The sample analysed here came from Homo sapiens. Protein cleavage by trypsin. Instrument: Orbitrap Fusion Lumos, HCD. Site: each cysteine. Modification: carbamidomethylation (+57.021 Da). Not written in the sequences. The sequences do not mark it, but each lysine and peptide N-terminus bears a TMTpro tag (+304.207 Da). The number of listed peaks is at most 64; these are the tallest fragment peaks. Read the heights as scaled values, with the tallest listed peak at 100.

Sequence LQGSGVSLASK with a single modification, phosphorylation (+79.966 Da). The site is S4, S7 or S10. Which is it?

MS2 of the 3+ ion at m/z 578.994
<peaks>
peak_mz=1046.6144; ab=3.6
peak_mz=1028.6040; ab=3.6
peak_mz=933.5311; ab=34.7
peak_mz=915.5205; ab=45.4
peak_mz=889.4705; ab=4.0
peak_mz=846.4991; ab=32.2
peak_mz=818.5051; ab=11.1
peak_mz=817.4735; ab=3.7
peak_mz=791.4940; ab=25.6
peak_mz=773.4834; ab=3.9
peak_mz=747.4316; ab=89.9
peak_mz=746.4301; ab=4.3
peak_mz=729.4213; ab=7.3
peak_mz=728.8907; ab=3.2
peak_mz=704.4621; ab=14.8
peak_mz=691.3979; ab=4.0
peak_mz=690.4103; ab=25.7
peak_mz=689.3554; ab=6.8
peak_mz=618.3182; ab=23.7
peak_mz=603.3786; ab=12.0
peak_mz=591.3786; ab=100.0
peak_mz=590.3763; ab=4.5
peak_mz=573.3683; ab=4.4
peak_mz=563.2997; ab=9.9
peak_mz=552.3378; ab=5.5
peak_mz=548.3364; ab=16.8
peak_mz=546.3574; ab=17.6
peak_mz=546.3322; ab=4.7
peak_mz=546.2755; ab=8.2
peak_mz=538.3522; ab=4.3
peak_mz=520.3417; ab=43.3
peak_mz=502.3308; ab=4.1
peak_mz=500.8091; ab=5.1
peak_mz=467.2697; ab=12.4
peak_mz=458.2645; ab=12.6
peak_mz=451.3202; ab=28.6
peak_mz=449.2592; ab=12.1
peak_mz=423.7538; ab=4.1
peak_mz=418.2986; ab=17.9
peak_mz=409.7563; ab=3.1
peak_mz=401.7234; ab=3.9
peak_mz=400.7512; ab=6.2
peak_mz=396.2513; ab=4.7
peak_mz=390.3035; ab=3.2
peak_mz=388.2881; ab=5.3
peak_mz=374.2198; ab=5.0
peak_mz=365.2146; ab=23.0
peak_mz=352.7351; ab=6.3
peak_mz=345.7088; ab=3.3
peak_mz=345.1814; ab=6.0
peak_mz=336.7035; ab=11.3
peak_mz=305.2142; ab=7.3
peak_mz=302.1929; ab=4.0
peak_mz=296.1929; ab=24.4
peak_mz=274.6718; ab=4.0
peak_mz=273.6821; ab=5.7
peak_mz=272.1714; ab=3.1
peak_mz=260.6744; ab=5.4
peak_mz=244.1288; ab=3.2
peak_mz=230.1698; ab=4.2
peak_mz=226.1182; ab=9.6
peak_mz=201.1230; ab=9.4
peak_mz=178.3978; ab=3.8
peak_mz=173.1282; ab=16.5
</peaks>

With the modification on S10 there is a fit to y2 at 618.3182, y3 at 689.3554 and b7 at 933.5311; with it on S7 there is not. The site that agrees with b5 at 747.4316, b6 at 846.4991 and b7 at 933.5311 is S10 and not S4. LQGSGVSLAS[Phospho]K, with S10 as the site.

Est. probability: 99%
What each peak is: internal SL-CO at 173.1282 | internal SL at 201.1230 | internal SGV-H2O at 226.1182 | internal SGV at 244.1288 | y2-H3PO4 2+ at 260.6744 | y3-H3PO4 2+ at 296.1929 | tag ion at 305.2142 | y3 2+ at 345.1814 | y4-H3PO4 2+ at 352.7351 | a1 at 390.3035 | y5-H3PO4 2+ at 396.2513 | y4 2+ at 401.7234 | b1 at 418.2986 | y1 at 451.3202 | y2-H3PO4 at 520.3417 | prec-H3PO4 3+ at 546.3322 | b2 at 546.3574 | y3-H3PO4 at 591.3786 | b3 at 603.3786 | y2 at 618.3182 | y3 at 689.3554 | b4 at 690.4103 | y4-H3PO4 at 704.4621 | b5-H2O at 729.4213 | b5 at 747.4316 | y5-H3PO4 at 791.4940 | a6 at 818.5051 | b6 at 846.4991 | y5 at 889.4705 | b7-H2O at 915.5205 | b7 at 933.5311 | b8-H2O at 1028.6040 | b8 at 1046.6144